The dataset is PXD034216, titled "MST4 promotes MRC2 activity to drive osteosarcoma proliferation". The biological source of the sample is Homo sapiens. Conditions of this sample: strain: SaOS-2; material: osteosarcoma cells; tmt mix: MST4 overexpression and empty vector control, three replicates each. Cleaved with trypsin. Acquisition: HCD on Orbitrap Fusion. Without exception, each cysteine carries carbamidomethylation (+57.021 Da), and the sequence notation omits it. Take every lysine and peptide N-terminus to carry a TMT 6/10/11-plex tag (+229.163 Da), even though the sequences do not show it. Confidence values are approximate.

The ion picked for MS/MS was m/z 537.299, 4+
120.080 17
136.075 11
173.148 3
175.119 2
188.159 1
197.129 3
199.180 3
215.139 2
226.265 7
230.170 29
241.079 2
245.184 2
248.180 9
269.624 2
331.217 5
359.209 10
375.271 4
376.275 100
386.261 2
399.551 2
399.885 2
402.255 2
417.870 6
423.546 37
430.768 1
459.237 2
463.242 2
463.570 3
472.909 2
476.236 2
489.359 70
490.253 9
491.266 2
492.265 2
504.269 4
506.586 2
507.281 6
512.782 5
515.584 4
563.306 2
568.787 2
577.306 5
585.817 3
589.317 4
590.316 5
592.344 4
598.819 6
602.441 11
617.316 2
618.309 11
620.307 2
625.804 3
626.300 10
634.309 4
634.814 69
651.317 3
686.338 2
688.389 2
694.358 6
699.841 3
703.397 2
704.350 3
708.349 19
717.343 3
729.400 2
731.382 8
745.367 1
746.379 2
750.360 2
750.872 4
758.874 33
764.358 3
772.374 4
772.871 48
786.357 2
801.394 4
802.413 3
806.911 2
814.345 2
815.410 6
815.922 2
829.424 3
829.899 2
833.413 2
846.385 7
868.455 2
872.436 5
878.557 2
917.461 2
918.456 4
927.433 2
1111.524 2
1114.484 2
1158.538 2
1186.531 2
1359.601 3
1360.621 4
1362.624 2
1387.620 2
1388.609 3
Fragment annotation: 120.080 (Imm-F) | 230.170 (cleaved tag) | 245.184 (y2++) | 331.217 (a1) | 359.209 (b1) | 376.275 (y1) | 423.546 (b8+++) | 430.768 (y5-H2O++) | 489.359 (y2) | 490.253 (b2) | 504.269 (b6-NH3++) | 512.782 (b6++) | 515.584 (b10+++) | 568.787 (b7-NH3++) | 577.306 (b7++) | 590.316 (a3) | 602.441 (y3) | 618.309 (b3) | 625.804 (b8-H2O++) | 626.300 (b8-NH3++) | 634.814 (b8++) | 699.841 (b9-NH3++) | 708.349 (b9++) | 764.358 (b10-NH3++) | 772.871 (b10++) | 829.424 (b11++) | 868.455 (b5) | 878.557 (y5)
Leading candidate: EMQLHREDFEIIK (99%)
Elemental formula: C90[13C]8H158N22[15N]2O27S
Monoisotopic mass: 2145.1658 Da
Explained intensity: 66%
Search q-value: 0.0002
Order taken from the database: L4-H5